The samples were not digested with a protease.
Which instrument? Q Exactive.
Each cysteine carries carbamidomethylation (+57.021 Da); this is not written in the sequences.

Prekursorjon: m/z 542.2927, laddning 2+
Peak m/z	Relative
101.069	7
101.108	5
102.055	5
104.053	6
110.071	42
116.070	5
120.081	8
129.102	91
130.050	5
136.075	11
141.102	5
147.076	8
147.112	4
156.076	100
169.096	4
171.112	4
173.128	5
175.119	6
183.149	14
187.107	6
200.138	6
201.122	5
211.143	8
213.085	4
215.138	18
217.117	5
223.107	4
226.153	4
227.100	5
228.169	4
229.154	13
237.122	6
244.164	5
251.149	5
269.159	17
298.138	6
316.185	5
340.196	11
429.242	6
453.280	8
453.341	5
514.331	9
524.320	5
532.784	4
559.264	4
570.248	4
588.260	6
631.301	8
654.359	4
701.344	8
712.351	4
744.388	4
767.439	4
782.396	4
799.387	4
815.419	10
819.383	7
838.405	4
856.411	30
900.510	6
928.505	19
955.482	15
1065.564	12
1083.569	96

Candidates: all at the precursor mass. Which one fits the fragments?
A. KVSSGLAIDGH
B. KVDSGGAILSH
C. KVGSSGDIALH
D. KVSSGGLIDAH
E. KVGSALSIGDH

Choice C, KVGSSGDIALH.

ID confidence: firm, 99%
Fragment assignments: 156.076 is y1, 1083.569 is parent, 110.071 is imm(H), 856.411 is y9, 928.505 is b10, 269.159 is y2, 955.482 is y10, 340.196 is y3, 815.419 is b9, 631.301 is b7, 211.143 is b2-NH3, 453.280 is y4, 900.510 is a10, 101.108 is a1, 251.149 is y2-H2O, 712.351 is y7, 228.169 is b2, 838.405 is y9-H2O, 744.388 is b8, 799.387 is y8